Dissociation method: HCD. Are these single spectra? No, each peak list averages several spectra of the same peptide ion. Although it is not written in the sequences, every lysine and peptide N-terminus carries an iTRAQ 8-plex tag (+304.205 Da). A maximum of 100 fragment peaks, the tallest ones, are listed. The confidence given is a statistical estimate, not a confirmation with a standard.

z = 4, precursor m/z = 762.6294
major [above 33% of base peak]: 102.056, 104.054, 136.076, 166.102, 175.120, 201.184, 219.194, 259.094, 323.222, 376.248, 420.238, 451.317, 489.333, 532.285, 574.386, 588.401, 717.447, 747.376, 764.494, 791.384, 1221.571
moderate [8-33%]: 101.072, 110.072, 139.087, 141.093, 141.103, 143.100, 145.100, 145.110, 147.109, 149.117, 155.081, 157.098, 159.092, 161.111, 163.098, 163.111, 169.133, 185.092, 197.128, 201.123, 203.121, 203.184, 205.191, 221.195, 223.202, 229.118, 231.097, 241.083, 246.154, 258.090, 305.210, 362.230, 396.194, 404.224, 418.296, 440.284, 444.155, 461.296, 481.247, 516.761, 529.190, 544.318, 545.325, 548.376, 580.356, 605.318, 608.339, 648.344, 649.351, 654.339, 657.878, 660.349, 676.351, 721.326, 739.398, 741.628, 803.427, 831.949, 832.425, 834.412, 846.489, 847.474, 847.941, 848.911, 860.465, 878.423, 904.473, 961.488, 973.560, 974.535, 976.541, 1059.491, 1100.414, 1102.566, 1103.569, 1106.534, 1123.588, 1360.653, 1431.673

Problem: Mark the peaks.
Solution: [(175.120, "y1"), (404.224, "y3"), (532.285, "y5"), (660.349, "y6"), (747.376, "y7"), (860.465, "y8"), (973.560, "y9"), (1102.566, "y10"), (1360.653, "y12"), (1431.673, "y13"), (376.248, "b1"), (489.333, "b2"), (588.401, "b3"), (717.447, "b4"), (846.489, "b5"), (878.423, "y16-H2O++"), (1221.571, "y22-H2O++"), (529.190, "int PSDND"), (101.072, "Imm-Q"), (102.056, "Imm-E"), (305.210, "intact tag"), (1103.569, "y10 M+1")]

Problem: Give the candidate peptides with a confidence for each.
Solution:
  ALVEEEPSDNDLAEEELLSQGATQR: high